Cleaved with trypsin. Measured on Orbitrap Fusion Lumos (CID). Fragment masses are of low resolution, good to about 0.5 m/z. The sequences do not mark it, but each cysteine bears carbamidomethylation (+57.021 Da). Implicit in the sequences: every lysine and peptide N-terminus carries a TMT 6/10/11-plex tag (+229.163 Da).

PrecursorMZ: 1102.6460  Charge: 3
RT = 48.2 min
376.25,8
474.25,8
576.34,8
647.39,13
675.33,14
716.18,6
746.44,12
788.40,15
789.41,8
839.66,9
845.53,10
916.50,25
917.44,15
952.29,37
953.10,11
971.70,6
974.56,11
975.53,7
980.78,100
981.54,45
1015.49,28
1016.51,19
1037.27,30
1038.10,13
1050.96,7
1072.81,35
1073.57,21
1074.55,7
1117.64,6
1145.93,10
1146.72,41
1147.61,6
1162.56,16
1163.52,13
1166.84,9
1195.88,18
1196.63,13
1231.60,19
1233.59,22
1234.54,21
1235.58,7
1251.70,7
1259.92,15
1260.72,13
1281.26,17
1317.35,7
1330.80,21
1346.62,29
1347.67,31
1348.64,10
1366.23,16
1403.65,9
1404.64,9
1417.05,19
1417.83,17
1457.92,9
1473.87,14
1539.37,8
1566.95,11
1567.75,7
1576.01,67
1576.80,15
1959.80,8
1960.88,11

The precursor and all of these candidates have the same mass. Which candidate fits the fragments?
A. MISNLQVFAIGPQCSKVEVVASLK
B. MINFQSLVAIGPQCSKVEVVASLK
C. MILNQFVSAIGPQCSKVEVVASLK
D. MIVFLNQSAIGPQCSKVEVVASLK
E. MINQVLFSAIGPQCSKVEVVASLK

Candidate A: MISNLQVFAIGPQCSKVEVVASLK.

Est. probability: 0.90
Annotation: 376.25 [y1]; 576.34 [y3]; 647.39 [y4]; 746.44 [y5]; 845.53 [y6]; 974.56 [y7]; 1073.57 [y8]; 716.18 [y9++]; 839.66 [y11++]; 952.29 [y13++]; 980.78 [y14++]; 1037.27 [y15++]; 1072.81 [y16++]; 1145.93 [y17++]; 1195.88 [y18++]; 1259.92 [y19++]; 1417.05 [y22++]; 474.25 [b2]; 675.33 [b4]; 788.40 [b5]; 916.50 [b6]; 1015.49 [b7]; 1162.56 [b8]; 1233.59 [b9]; 1346.62 [b10]; 1403.65 [b11]; 1166.84 [b17++]; 1231.60 [b18++]; 1366.23 [b21++]; 971.70 [y14-H2O++]; 789.41 [b5 isotope]; 917.44 [b6 isotope]; 975.53 [y7 isotope]; 1016.51 [b7 isotope]; 1074.55 [y8 isotope]; 1163.52 [b8 isotope]; 1234.54 [b9 isotope]